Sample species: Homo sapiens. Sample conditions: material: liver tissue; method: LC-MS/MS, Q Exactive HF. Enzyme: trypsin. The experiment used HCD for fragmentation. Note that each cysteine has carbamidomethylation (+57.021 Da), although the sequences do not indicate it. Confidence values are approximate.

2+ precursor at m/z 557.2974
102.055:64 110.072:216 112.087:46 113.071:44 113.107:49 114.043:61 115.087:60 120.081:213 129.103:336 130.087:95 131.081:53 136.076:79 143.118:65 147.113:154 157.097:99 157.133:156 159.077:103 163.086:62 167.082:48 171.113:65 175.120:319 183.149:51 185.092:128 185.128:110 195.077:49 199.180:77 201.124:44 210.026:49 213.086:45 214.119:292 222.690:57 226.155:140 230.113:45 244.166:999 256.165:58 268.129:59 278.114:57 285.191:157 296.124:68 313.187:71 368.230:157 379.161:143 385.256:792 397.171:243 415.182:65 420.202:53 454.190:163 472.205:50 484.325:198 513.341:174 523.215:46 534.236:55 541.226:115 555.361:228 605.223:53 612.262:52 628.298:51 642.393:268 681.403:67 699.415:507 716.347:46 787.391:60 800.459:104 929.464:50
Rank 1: [-17.0265]-QTTTGSAVPIR - 99%
Mods: cyclisation to pyroglutamate on the N-terminus | Elemental formula: C47H80N14O17 | Bonds covered: 8 of 10 | Protein: Acetyl-CoA carboxylase 2 (ACACB, O00763) | Protein positions: 1638-1648 | Observed mass: 1112.580 Da
Peak assignments:
175.120,y1 +R
385.256,y3 +PI
484.325,y4 +V
555.361,y5 +A
642.393,y6 +S
699.415,y7 +G
800.459,y8 +T
213.086,b2 +[-17.0265]-QT
415.182,b4 +TT
472.205,b5 +G
368.230,y3-NH3
313.187,y6-NH3^2+
681.403,y7-H2O
195.077,b2-H2O
296.124,b3-H2O
397.171,b4-H2O
454.190,b5-H2O
541.226,b6-H2O
612.262,b7-H2O
185.092,a2
131.081,int(TG-CO)
143.118,int(AV-CO)
159.077,int(TG)
171.113,int(AV)
112.087,R-NH3 immonium